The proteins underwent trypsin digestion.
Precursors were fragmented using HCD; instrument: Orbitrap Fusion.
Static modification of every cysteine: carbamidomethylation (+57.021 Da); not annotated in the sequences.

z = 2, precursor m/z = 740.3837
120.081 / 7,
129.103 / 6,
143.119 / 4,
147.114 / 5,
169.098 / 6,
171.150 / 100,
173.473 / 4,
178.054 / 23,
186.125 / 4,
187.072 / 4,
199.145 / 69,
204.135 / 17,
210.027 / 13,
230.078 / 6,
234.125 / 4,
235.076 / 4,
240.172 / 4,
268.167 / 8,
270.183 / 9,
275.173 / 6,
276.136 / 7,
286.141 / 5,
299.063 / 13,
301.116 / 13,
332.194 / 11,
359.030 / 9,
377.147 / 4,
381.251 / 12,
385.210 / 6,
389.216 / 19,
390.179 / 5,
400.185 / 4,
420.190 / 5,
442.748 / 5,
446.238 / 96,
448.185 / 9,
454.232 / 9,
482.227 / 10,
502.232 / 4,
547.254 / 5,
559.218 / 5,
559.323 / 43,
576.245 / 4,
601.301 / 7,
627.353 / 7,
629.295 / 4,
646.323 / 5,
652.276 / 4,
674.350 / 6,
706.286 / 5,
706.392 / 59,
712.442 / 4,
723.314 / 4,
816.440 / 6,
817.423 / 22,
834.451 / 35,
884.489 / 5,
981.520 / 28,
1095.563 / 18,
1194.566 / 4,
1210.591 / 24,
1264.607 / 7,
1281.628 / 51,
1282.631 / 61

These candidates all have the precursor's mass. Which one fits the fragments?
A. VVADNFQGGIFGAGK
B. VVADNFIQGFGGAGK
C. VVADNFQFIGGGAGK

Candidate C: VVADNFQFIGGGAGK.

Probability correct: 0.99
Explained peaks:
147.114: y1
204.135: y2
275.173: y3
332.194: y4
389.216: y5
446.238: y6
559.323: y7
706.392: y8
834.451: y9
981.520: y10
1095.563: y11
1210.591: y12
1281.628: y13
199.145: b2
270.183: b3
385.210: b4
646.323: b6
129.103: y1-H2O
186.125: y2-H2O
817.423: y9-NH3
1264.607: y13-NH3
482.227: b5-NH3
629.295: b6-NH3
171.150: a2
187.072: int(AD)
230.078: int(DN)
276.136: int(FQ)
286.141: int(VAD)
301.116: int(ADN)
377.147: int(DNF)
390.179: int(NFQ)
400.185: int(VADN)
448.185: int(ADNF)
120.081: Imm-F
1282.631: y13 isotope